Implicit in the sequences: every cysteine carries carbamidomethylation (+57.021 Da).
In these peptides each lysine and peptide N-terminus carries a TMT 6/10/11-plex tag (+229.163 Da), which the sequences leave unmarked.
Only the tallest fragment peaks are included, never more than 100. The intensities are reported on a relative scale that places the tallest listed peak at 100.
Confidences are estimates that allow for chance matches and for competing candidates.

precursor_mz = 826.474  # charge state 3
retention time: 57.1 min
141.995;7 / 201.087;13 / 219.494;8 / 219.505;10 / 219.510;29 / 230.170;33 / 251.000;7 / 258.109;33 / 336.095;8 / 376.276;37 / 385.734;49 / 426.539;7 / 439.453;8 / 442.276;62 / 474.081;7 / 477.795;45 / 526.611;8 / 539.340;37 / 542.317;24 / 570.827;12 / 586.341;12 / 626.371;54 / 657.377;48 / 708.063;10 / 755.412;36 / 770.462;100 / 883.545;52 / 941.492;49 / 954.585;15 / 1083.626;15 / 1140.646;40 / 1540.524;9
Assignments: 770.46 is b5+; 626.37 is y3+; 883.55 is b6+; 941.49 is y5+; 657.38 is b4+; 1140.65 is b9+; 539.34 is y2+; 376.28 is y1+; 755.41 is y4+; 258.11 is internal-AEG; 230.17 is intact tag; 1083.63 is b8+; 954.59 is b7+; 201.09 is internal-AE; 586.34 is b3+
Best candidate: EVQALIAEGIALVWESYK
Estimated probability: 99%
PTMs: only the fixed ones
Calculated monoisotopic mass: 2476.3983 Da
Bond coverage: 12 of 17
Order taken from the database: E1-Q3, I10-V13

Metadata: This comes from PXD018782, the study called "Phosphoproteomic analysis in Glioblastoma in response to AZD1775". The sample was prepared from Homo sapiens. Cleavage enzyme: trypsin. For these spectra the fragmentation method was HCD.